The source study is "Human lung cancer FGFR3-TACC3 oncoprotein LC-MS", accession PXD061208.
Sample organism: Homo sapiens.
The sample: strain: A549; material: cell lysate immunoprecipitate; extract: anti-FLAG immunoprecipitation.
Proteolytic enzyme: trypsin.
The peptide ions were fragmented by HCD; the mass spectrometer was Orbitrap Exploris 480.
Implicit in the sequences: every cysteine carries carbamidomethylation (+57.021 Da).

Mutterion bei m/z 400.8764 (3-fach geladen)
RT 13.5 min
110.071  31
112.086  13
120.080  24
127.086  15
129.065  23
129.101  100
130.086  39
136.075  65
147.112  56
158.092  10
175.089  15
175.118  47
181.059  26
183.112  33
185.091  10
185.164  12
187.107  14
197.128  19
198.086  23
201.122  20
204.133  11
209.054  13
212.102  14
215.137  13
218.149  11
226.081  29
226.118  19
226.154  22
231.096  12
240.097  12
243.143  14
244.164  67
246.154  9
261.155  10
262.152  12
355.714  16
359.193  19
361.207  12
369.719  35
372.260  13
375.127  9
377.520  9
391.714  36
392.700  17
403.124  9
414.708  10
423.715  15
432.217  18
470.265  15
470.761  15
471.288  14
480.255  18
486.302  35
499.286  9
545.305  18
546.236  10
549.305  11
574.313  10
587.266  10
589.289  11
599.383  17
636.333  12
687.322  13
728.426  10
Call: ENQTEINKPK
Probability: 0.99
Mods: none | Molecular formula: C50H85N15O19 | Theoretical neutral mass: 1199.6146 Da | Mass error: -6.0 ppm | Explained intensity: 33% | Backbone bonds with an ion: 6 of 9 | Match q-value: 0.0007 | Taxon: Homo sapiens
Peak labels:
147.112,y1 +K
244.164,y2 +P
372.260,y3 +K
486.302,y4 +N
599.383,y5 +I
728.426,y6 +E
129.101,y1-H2O
130.086,y1-NH3
226.154,y2-H2O
355.714,y6-H2O^2
470.265,y8-H2O^2
470.761,y8-NH3^2
226.081,b2-H2O